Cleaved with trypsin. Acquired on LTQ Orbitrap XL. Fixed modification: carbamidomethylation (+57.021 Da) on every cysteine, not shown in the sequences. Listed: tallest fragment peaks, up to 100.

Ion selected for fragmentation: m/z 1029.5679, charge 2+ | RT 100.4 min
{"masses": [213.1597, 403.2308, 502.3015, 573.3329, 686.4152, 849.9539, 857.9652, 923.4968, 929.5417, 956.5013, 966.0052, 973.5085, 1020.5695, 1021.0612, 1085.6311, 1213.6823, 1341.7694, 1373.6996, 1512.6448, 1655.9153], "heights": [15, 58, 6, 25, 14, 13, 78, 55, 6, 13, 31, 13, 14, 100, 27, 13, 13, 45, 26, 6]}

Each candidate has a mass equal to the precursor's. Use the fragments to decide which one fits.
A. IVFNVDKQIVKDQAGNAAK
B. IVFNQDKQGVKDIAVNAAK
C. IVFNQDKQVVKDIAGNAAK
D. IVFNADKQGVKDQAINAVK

Choice B, IVFNQDKQGVKDIAVNAAK. Matched b and y ions stand at 7 for A, 14 for B, 10 for C and 6 for D.

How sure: 99%
Labelled peaks: 213.1597 (b2); 403.2308 (y4); 502.3015 (y5); 573.3329 (y6); 686.4152 (y7); 849.9539 (y16²⁺); 923.4968 (y17²⁺); 929.5417 (y9); 956.5013 (b18²⁺); 973.5085 (b8); 1020.5695 (p-H2O²⁺); 1021.0612 (p-NH3²⁺); 1085.6311 (y11); 1213.6823 (y12); 1341.7694 (y13); 1655.9153 (b15)